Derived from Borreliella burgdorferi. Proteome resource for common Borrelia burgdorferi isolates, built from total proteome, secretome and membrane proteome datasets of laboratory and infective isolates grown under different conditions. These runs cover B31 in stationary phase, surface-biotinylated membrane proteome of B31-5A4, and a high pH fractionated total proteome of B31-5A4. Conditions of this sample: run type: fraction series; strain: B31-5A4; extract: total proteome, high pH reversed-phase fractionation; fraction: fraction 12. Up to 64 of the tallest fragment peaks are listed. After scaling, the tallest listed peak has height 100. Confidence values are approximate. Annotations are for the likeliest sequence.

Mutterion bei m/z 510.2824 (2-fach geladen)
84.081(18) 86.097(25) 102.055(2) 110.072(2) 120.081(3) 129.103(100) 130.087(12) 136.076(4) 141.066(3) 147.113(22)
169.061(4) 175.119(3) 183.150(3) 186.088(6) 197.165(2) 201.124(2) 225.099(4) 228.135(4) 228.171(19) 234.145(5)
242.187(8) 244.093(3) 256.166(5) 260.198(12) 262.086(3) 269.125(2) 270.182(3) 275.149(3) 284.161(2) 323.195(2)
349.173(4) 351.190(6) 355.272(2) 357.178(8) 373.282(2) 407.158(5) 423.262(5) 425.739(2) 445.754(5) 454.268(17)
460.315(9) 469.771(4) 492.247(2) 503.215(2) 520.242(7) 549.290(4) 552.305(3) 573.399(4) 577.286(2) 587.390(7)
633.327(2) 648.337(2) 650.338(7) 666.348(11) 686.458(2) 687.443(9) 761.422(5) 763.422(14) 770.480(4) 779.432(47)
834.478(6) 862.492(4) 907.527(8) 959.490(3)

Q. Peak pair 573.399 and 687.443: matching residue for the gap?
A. The distance between the peaks is 114.044, which fits the residue mass of asparagine (N), 114.043.

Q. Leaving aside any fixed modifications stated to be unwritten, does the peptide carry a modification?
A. Yes. Reportable: oxidation on M3.

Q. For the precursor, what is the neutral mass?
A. The calculation (m/z − 1.00728) × 2 returns 1018.550 Da.

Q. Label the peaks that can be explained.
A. y1+ +K (147.11); y2+ +L (260.20); y3+ +I (373.28); y4+ +S (460.32); y5+ +L (573.40); y6+ +N (687.44); y7+ +M[+15.9949] (834.48); b2+ +AN (186.09); y1-H2O+ (129.10); y1-NH3+ (130.09); y2-H2O+ (242.19); y3-H2O+ (355.27); y7-CH4SO+ (770.48); b2-NH3+ (169.06); b3-CH4SO+ (269.13); Imm-K-NH3 (84.08); Imm-L/I (86.10)

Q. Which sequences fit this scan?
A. ANM[+15.9949]NLSILK (prob. 0.99)

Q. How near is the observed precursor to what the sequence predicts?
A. The theoretical value, m/z 510.2813, yields a relative error of +2.1 ppm.

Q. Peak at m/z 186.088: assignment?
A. Peak m/z 186.088 -> b2+: the first 2 residues (AN), charge 1+.

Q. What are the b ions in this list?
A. b2.